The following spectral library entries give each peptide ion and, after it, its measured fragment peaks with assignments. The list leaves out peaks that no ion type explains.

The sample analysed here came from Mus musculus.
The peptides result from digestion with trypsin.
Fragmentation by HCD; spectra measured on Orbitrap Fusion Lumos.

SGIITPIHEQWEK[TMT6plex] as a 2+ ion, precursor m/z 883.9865
m/z 171.1128 I 7.8 "int. GI" / m/z 215.1390 I 22.0 "int. IT" / m/z 230.1499 I 8.8 "a3" / m/z 230.1702 I 52.4 "intact tag" / m/z 239.1139 I 10.7 "int. HE-28" / m/z 249.0983 I 6.6 "int. HE-18" / m/z 251.1504 I 7.2 "int. IH" / m/z 258.1450 I 81.0 "b3" / m/z 267.1090 I 31.1 "int. HE" / m/z 294.1813 I 7.9 "int. ITP-18" /
m/z 312.1920 I 6.4 "int. ITP" / m/z 343.2343 I 8.0 "a4" / m/z 348.2032 I 15.2 "int. PIH" / m/z 371.2291 I 9.1 "b4" / m/z 376.2759 I 79.9 "y1" / m/z 377.1569 I 19.4 "int. HEQ-18" / m/z 395.1678 I 12.9 "int. HEQ" / m/z 449.2513 I 8.0 "int. TPIH" / m/z 454.2662 I 7.1 "b5-18" / m/z 472.2767 I 10.2 "b5" /
m/z 477.2463 I 13.4 "int. PIHE" / m/z 505.3187 I 60.1 "y2" / m/z 543.2831 I 59.3 "y6(2+)" / m/z 569.3301 I 6.4 "b6" / m/z 581.2469 I 6.2 "int. HEQW" / m/z 605.3045 I 18.0 "int. PIHEQ" / m/z 648.3511 I 23.2 "y8(2+)" / m/z 691.3979 I 93.2 "y3" / m/z 698.8755 I 10.0 "y9(2+)" / m/z 791.3806 I 9.1 "int. PIHEQW" /
m/z 801.4462 I 20.0 "y4-18" / m/z 802.4305 I 30.9 "y4-17" / m/z 1085.5579 I 88.6 "y6" / m/z 1198.6416 I 25.0 "y7" / m/z 1295.6946 I 100.0 "y8" / m/z 1396.7421 I 19.5 "y9"
Confidence in the match: 99%

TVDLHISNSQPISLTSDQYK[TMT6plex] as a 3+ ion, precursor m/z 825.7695
m/z 173.1284 I 54.6 "a2" / m/z 183.1491 I 62.8 "int. PI-28" / m/z 201.1234 I 31.2 "b2" / m/z 211.1441 I 15.2 "int. PI" / m/z 223.1553 I 9.2 "int. LH-28" / m/z 230.1701 I 52.4 "intact tag" / m/z 244.0927 I 6.8 "int. DQ" / m/z 251.1502 I 16.8 "int. LH" / m/z 280.1656 I 40.2 "int. PIS-18" / m/z 284.1605 I 5.7 "int. SLT-18" /
m/z 298.1761 I 25.5 "int. PIS" / m/z 302.1711 I 6.9 "int. SLT" / m/z 316.1504 I 16.7 "b3" / m/z 366.1773 I 25.1 "int. DLH" / m/z 376.2758 I 93.8 "y1" / m/z 479.2610 I 14.7 "int. DLHI" / m/z 538.2985 I 42.4 "a5" / m/z 539.3391 I 100.0 "y2" / m/z 566.2932 I 85.3 "b5" / m/z 649.3866 I 8.0 "y3-18" /
m/z 650.3707 I 42.2 "y3-17" / m/z 661.3666 I 6.4 "b6-18" / m/z 667.3975 I 78.5 "y3" / m/z 679.3770 I 75.9 "b6" / m/z 748.3983 I 9.6 "b7-18" / m/z 766.4076 I 20.4 "b7" / m/z 782.4243 I 52.7 "y4" / m/z 862.4405 I 12.0 "b8-18" / m/z 869.4556 I 97.6 "y5" / m/z 880.4510 I 23.3 "b8" /
m/z 949.4730 I 19.8 "b9-18" / m/z 952.4909 I 7.8 "y6-18" / m/z 967.4843 I 30.5 "b9" / m/z 970.5031 I 82.3 "y6" / m/z 1067.5461 I 8.5 "a10" / m/z 1077.5312 I 53.0 "b10-18" / m/z 1083.5870 I 27.4 "y7" / m/z 1095.5416 I 83.7 "b10" / m/z 1152.6071 I 16.5 "y8-18" / m/z 1170.6188 I 73.7 "y8" /
m/z 1283.7056 I 6.2 "y9" / m/z 1305.6799 I 5.7 "b12" / m/z 1374.6975 I 7.6 "b13-18" / m/z 1380.7554 I 8.5 "y10"
Confidence in the match: 99%